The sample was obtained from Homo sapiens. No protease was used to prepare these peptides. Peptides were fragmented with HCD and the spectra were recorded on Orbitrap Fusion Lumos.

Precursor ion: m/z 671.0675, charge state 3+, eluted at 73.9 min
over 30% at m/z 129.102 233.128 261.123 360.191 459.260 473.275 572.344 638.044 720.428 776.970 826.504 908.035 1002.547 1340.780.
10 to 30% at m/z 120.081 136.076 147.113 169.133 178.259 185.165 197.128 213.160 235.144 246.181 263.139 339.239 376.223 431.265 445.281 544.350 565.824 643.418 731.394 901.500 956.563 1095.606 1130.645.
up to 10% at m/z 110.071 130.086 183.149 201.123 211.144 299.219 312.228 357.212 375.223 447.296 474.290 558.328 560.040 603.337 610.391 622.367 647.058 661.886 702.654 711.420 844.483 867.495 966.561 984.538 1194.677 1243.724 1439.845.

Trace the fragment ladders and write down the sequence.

Given a precursor m/z of 671.0675 and a charge of 3+, the neutral mass equals 2010.181 Da.

The y series goes from the C-terminus, and its starting value is water plus a proton (19.018):
y1 147.113: +128.095 = K
y2 246.181: +99.068 = V
y3 375.223: +129.042 = E
y4 474.290: +99.067 = V
y5 603.337: +129.047 = E
y6 731.394: +128.057 = Q
y7 844.483: +113.089 = L/I
y8 901.500: +57.017 = G
y9 1002.547: +101.047 = T
y10 1130.645: +128.098 = K
y11 1243.724: +113.079 = L/I
y12 1340.780: +97.056 = P
y13 1439.845: +99.065 = V
Delta (MH+ - last y): 571.34 = residues not identified by this step

From a start of one proton (1.007), the b ions read from the N-terminal end:
b2 197.128: +196.121 = a gap consistent with P + V
b3 360.191: +163.063 = Y
b4 459.260: +99.069 = V
b5 572.344: +113.084 = L/I

The steps fix {196.121}YVLVPLKTGLQEVEVK, where a mass stands for residues that they leave open. Read L as L or I.

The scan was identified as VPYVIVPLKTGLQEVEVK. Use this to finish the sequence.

VP weighs 196.121, for the gap of 196.121.
The whole peptide comes to 2010.177 Da, against 2010.181 measured.

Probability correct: 0.99
Matched peaks:
y1-H2O 129.102
y1-NH3 130.086
Y immonium 136.076
y1 147.113
a2 169.133
int PL-CO 183.149
int VI-CO 185.165
b2 197.128
int PL 211.144
int VI 213.160
int PY-CO 233.128
int YV-CO 235.144
y2 246.181
int PY 261.123
int YV 263.139
int VIV 312.228
int PLK 339.239
y3-H2O 357.212
b3 360.191
y3 375.223
int YVI 376.223
a4 431.265
b4 459.260
int PYVI 473.275
y4 474.290
a5 544.350
y10++ 565.824
b5 572.344
y5 603.337
int PLKTGL 610.391
y11++ 622.367
y17+++ 638.044
y12-H2O++ 661.886
y13-H2O++ 711.420
y13++ 720.428
y6 731.394
y14++ 776.970
y15++ 826.504
y7 844.483
y8 901.500
y16++ 908.035
y17++ 956.563
y9-H2O 984.538
y9 1002.547
y10 1130.645
y11 1243.724
y12 1340.780
y13 1439.845